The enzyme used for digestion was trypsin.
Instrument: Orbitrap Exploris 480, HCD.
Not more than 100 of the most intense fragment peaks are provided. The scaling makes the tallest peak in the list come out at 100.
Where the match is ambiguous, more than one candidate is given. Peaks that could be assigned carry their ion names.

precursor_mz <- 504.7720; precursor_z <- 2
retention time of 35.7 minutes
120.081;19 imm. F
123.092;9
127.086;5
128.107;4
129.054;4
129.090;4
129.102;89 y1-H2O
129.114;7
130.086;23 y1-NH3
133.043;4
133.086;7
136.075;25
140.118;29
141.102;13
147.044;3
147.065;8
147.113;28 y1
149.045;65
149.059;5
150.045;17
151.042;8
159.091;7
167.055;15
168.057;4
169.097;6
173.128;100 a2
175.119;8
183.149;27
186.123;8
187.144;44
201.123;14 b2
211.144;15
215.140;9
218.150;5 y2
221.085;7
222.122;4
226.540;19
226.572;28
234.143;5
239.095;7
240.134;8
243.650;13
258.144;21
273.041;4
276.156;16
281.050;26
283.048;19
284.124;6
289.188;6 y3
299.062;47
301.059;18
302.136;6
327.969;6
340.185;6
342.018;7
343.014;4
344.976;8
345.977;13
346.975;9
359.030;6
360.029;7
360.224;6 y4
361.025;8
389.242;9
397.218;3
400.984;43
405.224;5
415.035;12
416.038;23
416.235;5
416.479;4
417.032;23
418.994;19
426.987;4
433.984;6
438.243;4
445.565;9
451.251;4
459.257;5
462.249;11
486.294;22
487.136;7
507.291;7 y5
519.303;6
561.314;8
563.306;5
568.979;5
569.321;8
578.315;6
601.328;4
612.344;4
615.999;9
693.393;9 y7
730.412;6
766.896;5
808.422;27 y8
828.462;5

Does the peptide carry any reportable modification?
Modifications to report: none.

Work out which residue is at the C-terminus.
Lysine, symbol K.

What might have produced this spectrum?
TVDSVFAAAK
Estimated confidence: 99%

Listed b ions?
b2.

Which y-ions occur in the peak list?
y1, y2, y3, y4, y5, y7 and y8.